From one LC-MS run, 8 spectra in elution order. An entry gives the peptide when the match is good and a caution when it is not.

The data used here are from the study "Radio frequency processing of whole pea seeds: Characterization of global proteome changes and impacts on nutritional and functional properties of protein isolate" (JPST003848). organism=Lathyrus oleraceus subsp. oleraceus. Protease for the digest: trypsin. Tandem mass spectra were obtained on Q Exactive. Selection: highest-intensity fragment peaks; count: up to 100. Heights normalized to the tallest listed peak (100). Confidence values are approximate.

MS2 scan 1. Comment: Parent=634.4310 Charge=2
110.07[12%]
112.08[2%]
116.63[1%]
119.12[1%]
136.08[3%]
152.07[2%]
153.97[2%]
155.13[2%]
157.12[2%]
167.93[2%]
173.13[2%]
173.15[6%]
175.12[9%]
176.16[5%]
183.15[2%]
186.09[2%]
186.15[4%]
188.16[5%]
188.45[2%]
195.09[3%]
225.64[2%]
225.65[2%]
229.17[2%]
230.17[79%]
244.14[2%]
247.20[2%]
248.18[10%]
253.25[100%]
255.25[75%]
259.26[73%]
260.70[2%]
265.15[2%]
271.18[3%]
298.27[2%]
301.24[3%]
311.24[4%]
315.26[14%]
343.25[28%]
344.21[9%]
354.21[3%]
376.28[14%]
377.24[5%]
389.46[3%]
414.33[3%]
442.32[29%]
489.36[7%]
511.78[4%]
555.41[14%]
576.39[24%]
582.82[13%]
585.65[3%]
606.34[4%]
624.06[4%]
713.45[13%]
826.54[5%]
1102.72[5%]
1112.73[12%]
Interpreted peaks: 110.07 [imm. H], 230.17 [tag ion], 315.26 [a1], 343.25 [b1], 376.28 [y1], 414.33 [a2], 442.32 [b2], 489.36 [y2], 555.41 [b3], 576.39 [y3], 713.45 [y4], 826.54 [y5]
Suggested sequence: [+229.1629]-LVLHSLK[+229.1629] (prob. 0.98)
Modified residues: a TMT 6/10/11-plex tag on the N-terminus and a TMT 6/10/11-plex tag on K7
Theoretical neutral mass: 1266.8429 Da
Precursor error: +3.6 ppm
Bond coverage: 6 of 6
Stretches of unproven order: none

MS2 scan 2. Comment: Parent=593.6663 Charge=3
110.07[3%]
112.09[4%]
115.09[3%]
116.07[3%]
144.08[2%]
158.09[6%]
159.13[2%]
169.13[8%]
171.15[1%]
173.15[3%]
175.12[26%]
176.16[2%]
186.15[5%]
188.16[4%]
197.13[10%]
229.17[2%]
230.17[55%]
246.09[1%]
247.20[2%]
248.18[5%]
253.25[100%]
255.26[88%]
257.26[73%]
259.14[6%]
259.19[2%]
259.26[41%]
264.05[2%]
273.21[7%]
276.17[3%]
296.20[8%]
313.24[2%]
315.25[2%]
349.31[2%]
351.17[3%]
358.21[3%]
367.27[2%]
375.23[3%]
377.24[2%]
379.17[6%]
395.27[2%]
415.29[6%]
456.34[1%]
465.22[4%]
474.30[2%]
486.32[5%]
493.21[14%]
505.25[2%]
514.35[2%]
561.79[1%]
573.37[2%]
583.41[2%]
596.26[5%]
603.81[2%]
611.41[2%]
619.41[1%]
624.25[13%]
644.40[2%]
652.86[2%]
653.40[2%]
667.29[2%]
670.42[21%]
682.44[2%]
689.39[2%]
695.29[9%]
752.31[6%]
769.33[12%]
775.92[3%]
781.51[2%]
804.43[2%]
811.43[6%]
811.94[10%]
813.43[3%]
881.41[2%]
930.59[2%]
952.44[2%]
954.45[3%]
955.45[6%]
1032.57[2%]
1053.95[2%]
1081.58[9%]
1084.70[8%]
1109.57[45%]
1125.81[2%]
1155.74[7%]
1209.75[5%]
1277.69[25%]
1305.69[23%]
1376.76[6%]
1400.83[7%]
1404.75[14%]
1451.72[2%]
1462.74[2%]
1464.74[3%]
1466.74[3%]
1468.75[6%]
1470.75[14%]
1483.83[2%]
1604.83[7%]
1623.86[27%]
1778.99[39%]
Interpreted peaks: 112.09 [imm. R-NH3], 158.09 [y1-NH3], 175.12 [y1], 230.17 [tag ion], 259.14 [y2-NH3], 276.17 [y2], 296.20 [internal-PVV], 351.17 [a1], 358.21 [y3-NH3], 375.23 [y3], 379.17 [b1], 395.27 [internal-PVVV], 465.22 [a2], 474.30 [y4], 486.32 [internal-AGK[+229.1629]], 493.21 [b2], 514.35 [y7++], 573.37 [y5], 596.26 [a3], 603.81 [b7++], 611.41 [internal-GK[+229.1629]PV], 624.25 [b3], 653.40 [y6-NH3], 667.29 [a4], 670.42 [y6], 695.29 [b4], 752.31 [b5], 1081.58 [a6], 1084.70 [y8], 1109.57 [b6], 1155.74 [y9], 1277.69 [a8], 1305.69 [b8], 1376.76 [a9], 1400.83 [y11], 1404.75 [b9], 1778.99 [parent]
Suggested sequence: [+229.1629]-C[+45.9877]NMAGK[+229.1629]PVVVTR (prob. 0.90)

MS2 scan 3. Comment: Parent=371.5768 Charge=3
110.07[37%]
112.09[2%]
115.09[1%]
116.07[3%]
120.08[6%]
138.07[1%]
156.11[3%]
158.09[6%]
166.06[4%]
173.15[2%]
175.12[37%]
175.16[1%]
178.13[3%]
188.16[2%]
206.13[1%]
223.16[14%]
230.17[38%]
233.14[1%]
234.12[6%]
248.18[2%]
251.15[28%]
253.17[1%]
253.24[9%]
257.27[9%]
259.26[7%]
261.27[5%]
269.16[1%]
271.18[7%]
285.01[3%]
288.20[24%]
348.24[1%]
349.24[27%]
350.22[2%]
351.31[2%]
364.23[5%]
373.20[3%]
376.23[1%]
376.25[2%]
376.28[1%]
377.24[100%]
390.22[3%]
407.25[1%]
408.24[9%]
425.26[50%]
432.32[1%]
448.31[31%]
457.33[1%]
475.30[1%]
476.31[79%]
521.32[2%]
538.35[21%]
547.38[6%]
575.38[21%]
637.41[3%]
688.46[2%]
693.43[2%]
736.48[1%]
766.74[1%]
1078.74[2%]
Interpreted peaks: 110.07 [imm. H], 112.09 [imm. R-NH3], 120.08 [imm. F], 158.09 [y1-NH3], 175.12 [y1], 223.16 [internal-LH-CO], 230.17 [tag ion], 251.15 [internal-LH], 271.18 [y2-NH3], 288.20 [y2], 349.24 [a1], 350.22 [internal-VLH], 364.23 [internal-LHL], 377.24 [b1], 407.25 [y3-H2O], 408.24 [y3-NH3], 425.26 [y3], 448.31 [a2], 476.31 [b2], 521.32 [y4-NH3], 538.35 [y4], 547.38 [a3], 575.38 [b3], 637.41 [y5], 688.46 [b4], 736.48 [y6]
Suggested sequence: [+229.1629]-FVVLHLR (prob. 0.99)
Modified residues: a TMT 6/10/11-plex tag on the N-terminus
Theoretical neutral mass: 1111.7069 Da
Precursor error: +1.5 ppm
Bond coverage: 6 of 6
Stretches of unproven order: none

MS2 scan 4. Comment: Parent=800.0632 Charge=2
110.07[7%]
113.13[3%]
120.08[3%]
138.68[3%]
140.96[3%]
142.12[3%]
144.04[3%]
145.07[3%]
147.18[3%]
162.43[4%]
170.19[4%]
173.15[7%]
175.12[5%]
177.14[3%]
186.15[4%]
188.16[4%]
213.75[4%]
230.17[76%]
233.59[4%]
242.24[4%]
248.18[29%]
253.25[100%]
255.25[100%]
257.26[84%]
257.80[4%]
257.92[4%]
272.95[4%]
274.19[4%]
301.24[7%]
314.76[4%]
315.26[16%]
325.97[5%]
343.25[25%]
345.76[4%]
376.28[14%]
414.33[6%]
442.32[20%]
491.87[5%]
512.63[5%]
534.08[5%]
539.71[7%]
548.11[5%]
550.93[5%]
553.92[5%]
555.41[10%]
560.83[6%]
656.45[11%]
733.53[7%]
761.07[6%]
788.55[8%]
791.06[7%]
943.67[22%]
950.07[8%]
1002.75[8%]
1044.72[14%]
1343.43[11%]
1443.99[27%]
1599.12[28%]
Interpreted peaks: 230.17 [tag ion], 315.26 [a1], 343.25 [b1], 376.28 [y1], 414.33 [a2], 442.32 [b2], 555.41 [b3], 656.45 [b4], 733.53 [y2], 791.06 [parent-H2O++], 943.67 [y4], 1044.72 [y5], 1599.12 [parent]
Suggested sequence: [+229.1629]-LVITPIK[+229.1629]K[+229.1629] (prob. 0.98)
Modified residues: a TMT 6/10/11-plex tag on the N-terminus, a TMT 6/10/11-plex tag on K7 and a TMT 6/10/11-plex tag on K8
Theoretical neutral mass: 1598.1103 Da
Precursor error: +0.9 ppm
Bond coverage: 6 of 7
Stretches of unproven order: P5-I6

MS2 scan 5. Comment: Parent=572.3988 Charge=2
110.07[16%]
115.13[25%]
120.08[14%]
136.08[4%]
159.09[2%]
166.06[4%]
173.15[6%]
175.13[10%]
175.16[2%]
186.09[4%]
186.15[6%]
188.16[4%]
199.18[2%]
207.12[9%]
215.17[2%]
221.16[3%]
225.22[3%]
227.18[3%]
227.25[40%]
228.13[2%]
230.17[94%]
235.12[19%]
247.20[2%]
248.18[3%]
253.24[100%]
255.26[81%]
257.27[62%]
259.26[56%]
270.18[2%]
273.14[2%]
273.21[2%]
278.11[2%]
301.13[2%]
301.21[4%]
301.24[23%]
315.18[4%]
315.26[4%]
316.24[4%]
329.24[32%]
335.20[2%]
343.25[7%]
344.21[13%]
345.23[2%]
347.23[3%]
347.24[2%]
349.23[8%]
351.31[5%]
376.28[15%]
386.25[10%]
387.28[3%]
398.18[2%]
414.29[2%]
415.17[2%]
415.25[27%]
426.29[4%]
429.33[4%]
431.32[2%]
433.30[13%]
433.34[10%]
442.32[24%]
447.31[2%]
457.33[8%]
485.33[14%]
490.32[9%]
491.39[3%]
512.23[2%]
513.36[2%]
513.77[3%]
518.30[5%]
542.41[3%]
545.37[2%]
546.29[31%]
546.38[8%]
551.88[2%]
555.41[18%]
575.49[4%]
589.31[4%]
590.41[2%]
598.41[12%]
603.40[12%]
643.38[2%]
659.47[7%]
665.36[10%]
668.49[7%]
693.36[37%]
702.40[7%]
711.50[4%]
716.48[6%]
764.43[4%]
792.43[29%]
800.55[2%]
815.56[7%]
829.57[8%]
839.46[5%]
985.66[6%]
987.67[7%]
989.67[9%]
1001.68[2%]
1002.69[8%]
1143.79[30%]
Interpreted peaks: 230.17 [tag ion], 301.24 [a1], 329.24 [b1], 376.28 [y1], 433.30 [y2], 457.33 [a3], 485.33 [b3], 546.38 [y3], 598.41 [b4], 659.47 [y4], 711.50 [b5], 815.56 [y6], 1143.79 [parent]
Suggested sequence: [+229.1629]-VGVLIGK[+229.1629] (prob. 0.45); alternatively [+229.1629]-VGVIIGK[+229.1629] (prob. 0.45)

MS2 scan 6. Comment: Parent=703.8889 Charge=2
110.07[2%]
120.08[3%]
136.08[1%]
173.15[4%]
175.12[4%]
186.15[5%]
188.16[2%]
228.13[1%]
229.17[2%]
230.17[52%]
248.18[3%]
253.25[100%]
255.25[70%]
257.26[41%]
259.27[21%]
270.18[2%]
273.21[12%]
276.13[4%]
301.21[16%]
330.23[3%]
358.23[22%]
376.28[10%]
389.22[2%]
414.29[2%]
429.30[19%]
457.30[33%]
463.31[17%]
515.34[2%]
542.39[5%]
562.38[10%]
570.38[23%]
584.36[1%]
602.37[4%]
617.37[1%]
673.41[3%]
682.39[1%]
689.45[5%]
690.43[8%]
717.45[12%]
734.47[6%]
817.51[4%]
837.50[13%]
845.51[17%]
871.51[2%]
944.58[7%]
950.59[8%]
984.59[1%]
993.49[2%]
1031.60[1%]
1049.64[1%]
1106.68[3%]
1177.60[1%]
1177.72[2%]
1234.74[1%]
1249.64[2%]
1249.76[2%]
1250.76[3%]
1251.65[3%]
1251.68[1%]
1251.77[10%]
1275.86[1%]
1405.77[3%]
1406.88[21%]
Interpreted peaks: 175.12 [y1], 230.17 [tag ion], 273.21 [a1], 301.21 [b1], 414.29 [b2], 515.34 [b3], 584.36 [b4-H2O], 602.37 [b4], 871.51 [b7], 984.59 [b8], 993.49 [y9]
Suggested sequence: [+229.1629]-AITSPTAIC[+45.9877]VR (prob. 0.90)
Probably co-isolated: [+229.1629]-AGVIFQVSK[+229.1629]/2 at m/z 703.94, with 358.23 [b2], 376.28 [y1], 457.30 [b3], 463.31 [y2], 562.38 [y3], 570.38 [b4], 690.43 [y4], 717.45 [b5], 837.50 [y5], 845.51 [b6], 944.58 [b7], 950.59 [y6], 1106.68 [y8]

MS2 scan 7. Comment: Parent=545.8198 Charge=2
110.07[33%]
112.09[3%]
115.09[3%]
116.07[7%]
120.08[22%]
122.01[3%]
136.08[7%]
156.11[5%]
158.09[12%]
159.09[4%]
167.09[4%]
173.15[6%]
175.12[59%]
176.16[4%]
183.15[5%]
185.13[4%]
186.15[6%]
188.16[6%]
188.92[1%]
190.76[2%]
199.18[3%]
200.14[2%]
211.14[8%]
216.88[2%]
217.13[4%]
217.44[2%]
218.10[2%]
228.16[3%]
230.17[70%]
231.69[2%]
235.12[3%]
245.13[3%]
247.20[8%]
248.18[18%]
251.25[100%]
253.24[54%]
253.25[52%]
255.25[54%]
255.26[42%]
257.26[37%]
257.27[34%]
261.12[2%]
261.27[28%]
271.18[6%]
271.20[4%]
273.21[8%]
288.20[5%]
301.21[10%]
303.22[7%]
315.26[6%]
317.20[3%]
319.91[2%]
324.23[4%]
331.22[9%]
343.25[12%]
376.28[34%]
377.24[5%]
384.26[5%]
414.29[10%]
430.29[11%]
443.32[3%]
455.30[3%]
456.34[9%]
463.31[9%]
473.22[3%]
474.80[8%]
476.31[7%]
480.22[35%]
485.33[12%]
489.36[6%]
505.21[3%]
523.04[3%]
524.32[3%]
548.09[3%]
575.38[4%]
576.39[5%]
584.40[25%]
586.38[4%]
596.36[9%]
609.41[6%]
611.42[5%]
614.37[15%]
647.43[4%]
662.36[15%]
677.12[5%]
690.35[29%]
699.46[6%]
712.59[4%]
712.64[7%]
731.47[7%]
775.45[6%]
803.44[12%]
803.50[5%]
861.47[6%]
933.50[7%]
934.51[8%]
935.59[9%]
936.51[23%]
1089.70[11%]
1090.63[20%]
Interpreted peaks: 112.09 [imm. R-NH3], 158.09 [y1-NH3], 175.12 [y1], 230.17 [tag ion], 271.18 [y2-NH3], 288.20 [y2], 303.22 [a1], 331.22 [b1], 384.26 [y3-NH3], 480.22 [b2], 611.42 [y5], 662.36 [a4], 690.35 [b4], 775.45 [a5], 803.44 [b5], 1090.63 [parent]
Suggested sequence: [+229.1629]-TC[+45.9877]PLLLR (prob. 0.90)

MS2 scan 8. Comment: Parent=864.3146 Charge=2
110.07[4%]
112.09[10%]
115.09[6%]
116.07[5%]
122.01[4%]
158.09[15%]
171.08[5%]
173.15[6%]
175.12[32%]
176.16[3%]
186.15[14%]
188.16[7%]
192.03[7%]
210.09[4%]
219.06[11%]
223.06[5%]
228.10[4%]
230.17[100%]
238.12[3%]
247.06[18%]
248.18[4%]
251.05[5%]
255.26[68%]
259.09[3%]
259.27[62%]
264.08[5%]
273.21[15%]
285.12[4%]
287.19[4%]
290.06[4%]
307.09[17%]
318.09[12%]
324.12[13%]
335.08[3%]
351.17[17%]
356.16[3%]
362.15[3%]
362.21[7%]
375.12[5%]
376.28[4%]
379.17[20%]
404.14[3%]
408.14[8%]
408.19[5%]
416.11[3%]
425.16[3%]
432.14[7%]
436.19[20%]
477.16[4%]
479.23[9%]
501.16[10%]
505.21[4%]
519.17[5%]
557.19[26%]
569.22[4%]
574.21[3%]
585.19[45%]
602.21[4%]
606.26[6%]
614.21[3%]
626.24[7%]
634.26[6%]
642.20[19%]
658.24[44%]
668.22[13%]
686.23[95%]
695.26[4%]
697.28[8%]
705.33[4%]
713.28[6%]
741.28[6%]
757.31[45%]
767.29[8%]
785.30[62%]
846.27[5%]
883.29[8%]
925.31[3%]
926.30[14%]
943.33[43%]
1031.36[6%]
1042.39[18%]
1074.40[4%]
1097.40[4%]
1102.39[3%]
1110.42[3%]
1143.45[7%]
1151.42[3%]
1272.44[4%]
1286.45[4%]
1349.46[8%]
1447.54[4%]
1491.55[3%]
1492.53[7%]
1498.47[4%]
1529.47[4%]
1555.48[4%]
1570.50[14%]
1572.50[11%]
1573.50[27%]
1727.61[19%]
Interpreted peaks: 112.09 [imm. R-NH3], 158.09 [y1-NH3], 175.12 [y1], 219.06 [internal-PC[+45.9877]-CO], 223.06 [internal-C[+45.9877]T-CO], 230.17 [tag ion], 247.06 [internal-PC[+45.9877]], 251.05 [internal-C[+45.9877]T], 307.09 [y2-NH3], 318.09 [internal-PC[+45.9877]A], 324.12 [y2], 335.08 [internal-C[+45.9877]AGG], 351.17 [a1], 375.12 [internal-PC[+45.9877]AG], 379.17 [b1], 408.14 [y3-NH3], 408.19 [a2], 425.16 [y3], 432.14 [internal-PC[+45.9877]AGG], 436.19 [b2], 519.17 [internal-PC[+45.9877]AGGS], 557.19 [a3], 569.22 [y5], 585.19 [b3], 626.24 [y6], 658.24 [a4], 668.22 [b4-H2O], 686.23 [b4], 697.28 [y7], 757.31 [a5], 767.29 [b5-H2O], 785.30 [b5], 846.27 [y8], 925.31 [y9-H2O], 926.30 [y9-NH3], 943.33 [y9], 1031.36 [b7], 1042.39 [y10], 1074.40 [a8], 1102.39 [b8], 1143.45 [y11], 1349.46 [y13], 1727.61 [parent]
Suggested sequence: [+229.1629]-C[+45.9877]GC[+45.9877]TVPC[+45.9877]AGGSTC[+45.9877]R (prob. 0.90)